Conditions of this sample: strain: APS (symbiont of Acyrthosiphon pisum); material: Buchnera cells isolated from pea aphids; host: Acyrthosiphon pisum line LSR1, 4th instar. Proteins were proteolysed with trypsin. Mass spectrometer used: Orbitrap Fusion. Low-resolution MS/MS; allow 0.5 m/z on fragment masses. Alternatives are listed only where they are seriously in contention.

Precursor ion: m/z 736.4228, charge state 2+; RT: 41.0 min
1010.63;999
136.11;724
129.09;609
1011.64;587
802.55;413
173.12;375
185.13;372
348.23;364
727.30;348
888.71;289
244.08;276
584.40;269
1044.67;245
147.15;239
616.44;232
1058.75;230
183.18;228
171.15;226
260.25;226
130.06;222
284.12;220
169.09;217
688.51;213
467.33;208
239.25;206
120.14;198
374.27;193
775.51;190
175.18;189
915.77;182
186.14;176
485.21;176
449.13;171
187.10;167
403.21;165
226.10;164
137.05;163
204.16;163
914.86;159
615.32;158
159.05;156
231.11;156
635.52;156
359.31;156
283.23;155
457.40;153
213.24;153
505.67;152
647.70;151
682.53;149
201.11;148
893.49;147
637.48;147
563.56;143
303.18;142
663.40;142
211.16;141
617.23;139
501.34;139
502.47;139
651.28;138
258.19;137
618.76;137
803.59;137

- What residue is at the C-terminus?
  Residue: lysine (K).

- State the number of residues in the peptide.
  14 amino acid residues.

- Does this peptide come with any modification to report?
  No.

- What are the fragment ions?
  - y_1 +K, 147.15
- y_2 +L, 260.25
- y_6, 688.51
- y_7 +S, 775.51
- y_10 +AVI, 1058.75
- b_2 +GI, 171.15
- b_6, 584.40
- y_1-H2O, 129.09
- y_4-NH3, 501.34
- b_5-H2O, 467.33
- a_3, 258.19
- a_5, 457.40
- precursor-H2O²⁺, 727.30

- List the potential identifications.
  GIDKAVISAVEELK [99%]

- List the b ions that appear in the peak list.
  b2 and b6.